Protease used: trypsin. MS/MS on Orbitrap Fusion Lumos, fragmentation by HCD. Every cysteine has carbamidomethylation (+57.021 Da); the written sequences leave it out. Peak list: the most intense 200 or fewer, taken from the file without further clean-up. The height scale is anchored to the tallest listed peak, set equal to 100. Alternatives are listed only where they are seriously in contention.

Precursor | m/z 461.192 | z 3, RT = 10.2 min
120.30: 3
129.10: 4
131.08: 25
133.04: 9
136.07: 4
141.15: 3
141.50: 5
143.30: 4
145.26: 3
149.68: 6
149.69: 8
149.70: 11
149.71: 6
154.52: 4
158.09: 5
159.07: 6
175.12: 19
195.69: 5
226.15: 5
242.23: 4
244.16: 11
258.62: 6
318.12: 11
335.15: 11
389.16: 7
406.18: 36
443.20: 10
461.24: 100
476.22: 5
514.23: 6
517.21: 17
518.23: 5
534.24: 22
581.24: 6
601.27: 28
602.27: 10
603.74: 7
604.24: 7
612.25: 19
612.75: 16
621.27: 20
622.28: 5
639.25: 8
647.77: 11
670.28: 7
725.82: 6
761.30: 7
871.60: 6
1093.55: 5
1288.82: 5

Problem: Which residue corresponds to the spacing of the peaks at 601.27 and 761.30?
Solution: Spacing 160.03 -> cysteine (C) with carbamidomethylation, residue mass 160.03.

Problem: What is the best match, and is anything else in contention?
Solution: SANRGDCSQACR
Confidence: almost certain, 99%

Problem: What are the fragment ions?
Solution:
y_1: 175.12
y_2: 335.15
y_3: 406.18
y_4: 534.24
y_5: 621.27
y_10²⁺: 612.25
y_11²⁺: 647.77
b_2: 159.07
b_6: 601.27
b_7: 761.30
y_1-NH3: 158.09
y_2-NH3: 318.12
y_3-NH3: 389.16
y_4-NH3: 517.21
y_10-NH3²⁺: 603.74
y_11-NH3²⁺: 639.25
a_2: 131.08
internal NRGD: 443.20
immonium C(cam): 133.04
b_6+i: 602.27
y_10-NH3²⁺+i: 604.24
y_10²⁺+i: 612.75
y_5+i: 622.28

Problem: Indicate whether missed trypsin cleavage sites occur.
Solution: Missed cleavage count: 1; located after R4.